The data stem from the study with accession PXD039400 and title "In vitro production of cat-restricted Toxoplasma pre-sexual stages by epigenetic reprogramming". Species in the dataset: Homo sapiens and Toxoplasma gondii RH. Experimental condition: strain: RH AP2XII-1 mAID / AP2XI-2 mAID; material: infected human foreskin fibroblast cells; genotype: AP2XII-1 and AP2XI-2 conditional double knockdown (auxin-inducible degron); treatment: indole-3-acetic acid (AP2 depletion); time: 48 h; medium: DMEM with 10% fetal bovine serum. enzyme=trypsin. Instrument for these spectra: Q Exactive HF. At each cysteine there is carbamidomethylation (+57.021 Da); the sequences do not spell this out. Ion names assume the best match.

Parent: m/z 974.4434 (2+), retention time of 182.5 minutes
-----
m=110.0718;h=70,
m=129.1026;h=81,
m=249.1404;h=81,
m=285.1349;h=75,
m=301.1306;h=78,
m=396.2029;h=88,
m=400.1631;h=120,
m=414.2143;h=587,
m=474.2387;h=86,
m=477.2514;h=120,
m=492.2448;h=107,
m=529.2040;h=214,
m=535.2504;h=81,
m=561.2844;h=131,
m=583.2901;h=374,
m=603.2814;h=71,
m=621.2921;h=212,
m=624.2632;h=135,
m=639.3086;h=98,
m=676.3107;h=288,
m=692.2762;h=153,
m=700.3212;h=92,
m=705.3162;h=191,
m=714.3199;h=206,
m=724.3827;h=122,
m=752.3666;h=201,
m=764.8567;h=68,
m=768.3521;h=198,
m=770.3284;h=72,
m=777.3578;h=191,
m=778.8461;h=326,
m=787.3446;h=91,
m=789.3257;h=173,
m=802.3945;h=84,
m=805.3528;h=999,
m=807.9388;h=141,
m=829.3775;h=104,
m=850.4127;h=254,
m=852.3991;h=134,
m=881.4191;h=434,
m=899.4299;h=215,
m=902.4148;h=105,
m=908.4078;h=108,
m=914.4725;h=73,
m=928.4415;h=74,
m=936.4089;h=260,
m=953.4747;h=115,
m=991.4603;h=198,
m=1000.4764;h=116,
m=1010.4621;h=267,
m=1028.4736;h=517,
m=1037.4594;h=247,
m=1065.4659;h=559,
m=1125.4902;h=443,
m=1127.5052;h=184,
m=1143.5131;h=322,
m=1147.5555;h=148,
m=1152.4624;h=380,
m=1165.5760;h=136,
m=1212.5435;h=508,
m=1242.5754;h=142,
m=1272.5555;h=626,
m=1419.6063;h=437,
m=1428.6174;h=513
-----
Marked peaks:
mz,ion
110.07,immonium H
285.13,internal-HF
301.13,internal-YH
396.20,b3-H2O
400.16,internal-HFD
414.21,b3
492.24,internal-FTDK
529.20,internal-HFDE
561.28,b4
624.26,internal-PYFTD
676.31,b5
752.37,internal-PYFTDK
770.33,b12-NH3 2+
777.36,a6
778.85,b12 2+
787.34,b6-H2O
805.35,b6
852.40,b13 2+
902.41,b7
908.41,b14-NH3 2+
1028.47,y8-H2O
1065.47,b8
1143.51,y9
1212.54,b9
1272.56,y10
1428.62,b11
Match: IYHFDEPYFTDKFEP
Reliability: 0.99
Mods: none
Molecular formula: C95H122N18O27
Theoretical neutral mass: 1946.8727 Da
Error: -0.2 ppm
Species: Toxoplasma gondii
Precursor neutral mass: 1946.872 Da
Order taken from the database: I1-H3, T10-D11, E14-P15